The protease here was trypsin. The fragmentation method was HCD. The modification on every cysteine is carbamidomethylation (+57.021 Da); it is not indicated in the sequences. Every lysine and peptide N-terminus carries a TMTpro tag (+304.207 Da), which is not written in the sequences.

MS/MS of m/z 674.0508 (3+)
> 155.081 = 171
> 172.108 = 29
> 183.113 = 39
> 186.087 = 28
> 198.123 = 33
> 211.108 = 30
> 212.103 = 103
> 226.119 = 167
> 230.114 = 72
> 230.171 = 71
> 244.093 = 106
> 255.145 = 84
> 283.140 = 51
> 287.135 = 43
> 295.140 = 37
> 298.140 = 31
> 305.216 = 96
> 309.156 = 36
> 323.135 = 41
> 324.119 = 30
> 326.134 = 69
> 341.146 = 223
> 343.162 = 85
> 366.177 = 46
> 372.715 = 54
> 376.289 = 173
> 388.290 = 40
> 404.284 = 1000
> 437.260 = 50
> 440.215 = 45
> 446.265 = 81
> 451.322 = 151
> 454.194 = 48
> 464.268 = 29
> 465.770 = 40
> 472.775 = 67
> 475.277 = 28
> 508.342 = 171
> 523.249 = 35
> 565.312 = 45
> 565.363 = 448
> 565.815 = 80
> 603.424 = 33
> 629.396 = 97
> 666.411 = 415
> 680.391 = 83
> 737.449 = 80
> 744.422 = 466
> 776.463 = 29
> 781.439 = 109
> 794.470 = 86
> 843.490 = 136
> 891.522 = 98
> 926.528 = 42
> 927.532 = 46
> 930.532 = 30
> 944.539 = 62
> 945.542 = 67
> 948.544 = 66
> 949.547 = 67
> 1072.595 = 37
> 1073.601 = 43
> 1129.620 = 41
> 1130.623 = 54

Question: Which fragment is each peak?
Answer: b1 at 404.28, b4 at 744.42, y3 at 565.36, y4 at 666.41, internal PQD at 341.15, a1 at 376.29, y2 at 508.34, internal GP at 155.08, internal PQ at 226.12, y1 at 451.32, b5 at 843.49, internal QD at 244.09, internal GPG at 212.10, y7 at 891.52, b3 at 629.40, cleaved tag at 305.22, y6 at 794.47, internal QDV at 343.16, y7 2+ at 446.27, y5 at 737.45, internal TQ at 230.11, y8 13C at 949.55, b6 13C at 945.54, y8 at 948.54, b6 at 944.54, b8 13C at 1130.62, internal QGP at 283.14, y7-H2O 2+ at 437.26, b6-H2O 13C at 927.53, internal PQDV at 440.22, b7 13C at 1073.60, internal TQG at 287.14, b6-H2O at 926.53, b8 at 1129.62, y8-H2O 2+ at 465.77, b7 at 1072.60, internal PQ-CO at 198.12, y8-H2O at 930.53, y6-H2O at 776.46, internal QG at 186.09

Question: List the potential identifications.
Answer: VPQDVTQGPGATGGK
Chance of being right: 0.99

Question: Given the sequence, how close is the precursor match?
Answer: +3.0 ppm, based on a calculated m/z of 674.0488.

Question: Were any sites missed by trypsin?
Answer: Zero.

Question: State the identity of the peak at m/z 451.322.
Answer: At m/z 451.322 the ion is y1, which denotes the last residue (K), charge 1+.

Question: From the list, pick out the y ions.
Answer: y1, y2, y3, y4, y5, y6, y7 and y8.